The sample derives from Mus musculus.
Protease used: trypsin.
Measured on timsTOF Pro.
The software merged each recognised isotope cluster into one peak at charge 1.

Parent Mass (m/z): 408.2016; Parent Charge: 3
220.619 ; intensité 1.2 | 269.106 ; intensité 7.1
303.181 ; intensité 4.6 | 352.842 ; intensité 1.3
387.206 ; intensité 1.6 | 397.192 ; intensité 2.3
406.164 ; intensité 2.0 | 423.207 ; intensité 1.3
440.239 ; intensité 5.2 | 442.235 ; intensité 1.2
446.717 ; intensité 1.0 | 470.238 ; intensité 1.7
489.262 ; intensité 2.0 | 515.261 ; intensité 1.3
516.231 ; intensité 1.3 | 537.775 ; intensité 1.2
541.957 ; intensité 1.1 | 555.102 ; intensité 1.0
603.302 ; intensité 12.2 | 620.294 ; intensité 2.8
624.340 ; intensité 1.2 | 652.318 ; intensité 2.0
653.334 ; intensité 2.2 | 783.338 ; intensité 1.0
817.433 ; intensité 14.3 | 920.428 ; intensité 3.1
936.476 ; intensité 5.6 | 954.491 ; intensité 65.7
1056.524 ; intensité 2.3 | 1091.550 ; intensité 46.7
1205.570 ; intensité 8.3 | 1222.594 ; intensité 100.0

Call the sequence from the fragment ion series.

Precursor neutral mass is 1221.583 Da (m/z 408.2016, charge state 3+).

y-ion ladder, read starting at the C-terminus, from H2O plus a proton (19.018):
y2 303.181: +284.163 = a gap (could be Q + R, in either order)
y3 440.239: +137.058 = H
y4 603.302: +163.063 = Y
y(n) 817.433: +214.131 = a gap (could be L/I + T, in either order)
y(n) 954.491: +137.058 = H
y(n) 1091.550: +137.059 = H
Subtract the last y ion from the whole peptide (MH+): 131.04 = M

b ladder from the N-terminus, baseline proton = 1.007:
b2 269.106: +268.099 = a gap (could be H + M, in either order)
b3 406.164: +137.058 = H
b(n) 620.294: +214.130 = a gap (could be L/I + T, in either order)
b(n) 920.428: +300.134 = a gap (could be H + Y, or N + W, in either order)
Step from the final b ion to the whole peptide (MH+ - H2O): 284.15 = a gap (could be Q + R, in either order)

The steps fix MHH[214.130]YH[284.163], where a mass stands for residues that they leave open.

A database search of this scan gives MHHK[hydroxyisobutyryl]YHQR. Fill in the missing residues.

The gap of 214.130 is K[hydroxyisobutyryl], calculated 214.132.
The gap of 284.163 is QR, calculated 284.160.
The peptide's calculated mass is 1221.583 Da.

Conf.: probable, 90%
Identified fragments: 1222.594 = precursor, 954.491 = y6, 1091.550 = y7, 817.433 = y5, 603.302 = y4, 269.106 = b2, 440.239 = y3, 303.181 = y2, 920.428 = b6, 620.294 = b4, 406.164 = b3, 652.318 = int(HHK[hydroxyisobutyryl]Y), 516.231 = b7-NH3++, 423.207 = y3-NH3, 515.261 = int(HK[hydroxyisobutyryl]Y), 537.775 = y7-NH3++, 220.619 = y3++